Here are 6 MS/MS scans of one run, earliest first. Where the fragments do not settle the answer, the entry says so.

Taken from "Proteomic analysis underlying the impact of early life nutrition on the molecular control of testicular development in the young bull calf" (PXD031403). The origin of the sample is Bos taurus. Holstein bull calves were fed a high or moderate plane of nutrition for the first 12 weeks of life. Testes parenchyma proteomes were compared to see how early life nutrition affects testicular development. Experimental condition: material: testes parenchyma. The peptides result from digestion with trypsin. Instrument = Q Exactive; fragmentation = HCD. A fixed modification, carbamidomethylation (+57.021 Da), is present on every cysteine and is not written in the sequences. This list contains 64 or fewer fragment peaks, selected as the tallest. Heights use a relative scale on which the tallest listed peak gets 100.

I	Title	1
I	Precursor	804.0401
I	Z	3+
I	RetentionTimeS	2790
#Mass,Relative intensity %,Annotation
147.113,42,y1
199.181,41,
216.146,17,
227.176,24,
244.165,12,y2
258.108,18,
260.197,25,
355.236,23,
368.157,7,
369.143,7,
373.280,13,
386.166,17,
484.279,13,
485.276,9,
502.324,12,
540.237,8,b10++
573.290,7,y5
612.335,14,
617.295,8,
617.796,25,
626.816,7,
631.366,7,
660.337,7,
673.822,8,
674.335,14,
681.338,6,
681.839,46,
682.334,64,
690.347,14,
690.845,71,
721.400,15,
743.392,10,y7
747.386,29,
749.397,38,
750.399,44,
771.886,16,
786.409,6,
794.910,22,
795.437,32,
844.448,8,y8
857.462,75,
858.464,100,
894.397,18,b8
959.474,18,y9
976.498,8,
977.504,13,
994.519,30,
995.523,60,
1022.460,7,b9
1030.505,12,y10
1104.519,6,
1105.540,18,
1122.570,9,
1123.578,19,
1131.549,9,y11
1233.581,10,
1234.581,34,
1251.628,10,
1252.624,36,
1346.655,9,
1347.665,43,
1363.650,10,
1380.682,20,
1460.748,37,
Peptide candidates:
1. DVHENEAVQGAETADTGLAEEPK - 90%

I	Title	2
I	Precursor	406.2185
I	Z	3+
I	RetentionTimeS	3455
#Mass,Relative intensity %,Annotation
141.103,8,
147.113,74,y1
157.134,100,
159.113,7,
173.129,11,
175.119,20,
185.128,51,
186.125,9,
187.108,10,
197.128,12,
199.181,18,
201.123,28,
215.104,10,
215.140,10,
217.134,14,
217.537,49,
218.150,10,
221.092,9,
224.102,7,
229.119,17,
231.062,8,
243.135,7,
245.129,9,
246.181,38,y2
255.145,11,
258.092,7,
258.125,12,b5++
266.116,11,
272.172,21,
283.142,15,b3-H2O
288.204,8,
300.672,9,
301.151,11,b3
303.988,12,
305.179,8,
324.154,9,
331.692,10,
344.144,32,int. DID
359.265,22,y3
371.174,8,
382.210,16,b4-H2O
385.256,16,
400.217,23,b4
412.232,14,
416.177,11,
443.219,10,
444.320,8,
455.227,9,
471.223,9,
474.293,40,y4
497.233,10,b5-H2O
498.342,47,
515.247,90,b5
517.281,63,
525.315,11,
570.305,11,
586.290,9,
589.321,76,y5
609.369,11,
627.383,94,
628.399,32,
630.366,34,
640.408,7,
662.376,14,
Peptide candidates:
1. DGKVDIDDLVK - 99%

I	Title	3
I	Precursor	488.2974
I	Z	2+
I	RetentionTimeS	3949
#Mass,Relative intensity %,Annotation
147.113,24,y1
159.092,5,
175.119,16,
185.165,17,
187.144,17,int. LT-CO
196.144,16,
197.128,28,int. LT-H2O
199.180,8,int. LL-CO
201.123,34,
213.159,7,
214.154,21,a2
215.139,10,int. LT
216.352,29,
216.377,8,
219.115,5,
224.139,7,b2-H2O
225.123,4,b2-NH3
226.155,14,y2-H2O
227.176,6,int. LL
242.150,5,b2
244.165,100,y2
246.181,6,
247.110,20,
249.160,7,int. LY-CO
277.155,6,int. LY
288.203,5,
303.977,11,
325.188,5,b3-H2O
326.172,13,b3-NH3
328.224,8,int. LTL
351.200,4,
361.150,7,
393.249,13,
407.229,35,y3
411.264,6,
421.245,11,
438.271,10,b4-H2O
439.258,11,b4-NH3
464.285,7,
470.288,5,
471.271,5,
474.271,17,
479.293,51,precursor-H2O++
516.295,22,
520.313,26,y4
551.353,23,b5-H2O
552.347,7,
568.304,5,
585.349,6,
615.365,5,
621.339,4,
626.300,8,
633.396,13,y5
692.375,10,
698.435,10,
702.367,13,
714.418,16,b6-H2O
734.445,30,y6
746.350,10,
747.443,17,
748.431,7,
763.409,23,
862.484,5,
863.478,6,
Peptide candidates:
1. QLTLLYPK - 99%

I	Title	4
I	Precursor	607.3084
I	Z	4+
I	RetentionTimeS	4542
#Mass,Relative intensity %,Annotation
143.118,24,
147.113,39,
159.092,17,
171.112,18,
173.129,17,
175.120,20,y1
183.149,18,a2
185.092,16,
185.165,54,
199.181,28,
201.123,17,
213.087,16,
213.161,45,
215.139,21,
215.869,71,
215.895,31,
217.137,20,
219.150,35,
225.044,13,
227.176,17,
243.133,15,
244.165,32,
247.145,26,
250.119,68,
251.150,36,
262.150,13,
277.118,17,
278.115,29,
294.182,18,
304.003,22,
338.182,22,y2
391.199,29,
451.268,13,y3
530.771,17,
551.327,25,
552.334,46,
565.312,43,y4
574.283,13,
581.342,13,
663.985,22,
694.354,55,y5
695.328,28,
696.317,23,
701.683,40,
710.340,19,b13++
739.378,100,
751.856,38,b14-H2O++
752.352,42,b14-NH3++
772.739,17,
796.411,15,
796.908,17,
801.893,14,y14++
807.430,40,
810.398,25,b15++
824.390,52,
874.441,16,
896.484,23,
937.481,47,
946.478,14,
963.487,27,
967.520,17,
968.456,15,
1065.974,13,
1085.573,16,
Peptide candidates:
1. IPISHFESGHDQATVIENLYR - 45%
2. IPISHFESGHDQATVLENLYR - 45%
Mass alone cannot separate the I and L versions.

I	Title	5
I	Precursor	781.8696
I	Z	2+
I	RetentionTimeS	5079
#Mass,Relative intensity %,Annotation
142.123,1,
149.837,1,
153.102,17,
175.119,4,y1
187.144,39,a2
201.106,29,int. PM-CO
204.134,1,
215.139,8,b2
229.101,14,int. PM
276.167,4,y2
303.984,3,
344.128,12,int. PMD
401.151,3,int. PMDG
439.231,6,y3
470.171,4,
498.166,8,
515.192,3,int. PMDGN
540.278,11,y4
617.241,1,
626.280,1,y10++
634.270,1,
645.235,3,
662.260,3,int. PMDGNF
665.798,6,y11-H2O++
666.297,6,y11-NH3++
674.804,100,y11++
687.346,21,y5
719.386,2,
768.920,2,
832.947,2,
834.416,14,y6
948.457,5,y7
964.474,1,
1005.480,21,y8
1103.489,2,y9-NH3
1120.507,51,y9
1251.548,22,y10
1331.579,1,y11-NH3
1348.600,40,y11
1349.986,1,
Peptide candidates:
1. TIPMDGNFFTYTR - 99%

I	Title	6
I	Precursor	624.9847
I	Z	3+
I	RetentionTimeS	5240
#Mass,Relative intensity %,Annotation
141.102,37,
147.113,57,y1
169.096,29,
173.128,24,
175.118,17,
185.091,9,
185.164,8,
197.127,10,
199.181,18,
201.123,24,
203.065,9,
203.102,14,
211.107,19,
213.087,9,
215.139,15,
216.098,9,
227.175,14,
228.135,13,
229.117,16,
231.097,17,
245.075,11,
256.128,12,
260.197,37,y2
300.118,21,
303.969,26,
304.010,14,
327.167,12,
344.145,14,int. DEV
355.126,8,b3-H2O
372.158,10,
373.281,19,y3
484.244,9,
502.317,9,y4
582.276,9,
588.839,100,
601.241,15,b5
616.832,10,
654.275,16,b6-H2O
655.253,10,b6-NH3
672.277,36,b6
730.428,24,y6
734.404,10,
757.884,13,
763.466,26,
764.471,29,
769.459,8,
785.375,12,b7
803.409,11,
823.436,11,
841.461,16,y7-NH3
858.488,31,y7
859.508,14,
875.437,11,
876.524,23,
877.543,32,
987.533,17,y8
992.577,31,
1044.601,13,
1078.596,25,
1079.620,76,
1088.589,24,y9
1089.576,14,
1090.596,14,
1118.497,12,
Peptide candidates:
1. QEDEVAITEQDLELIK - 99%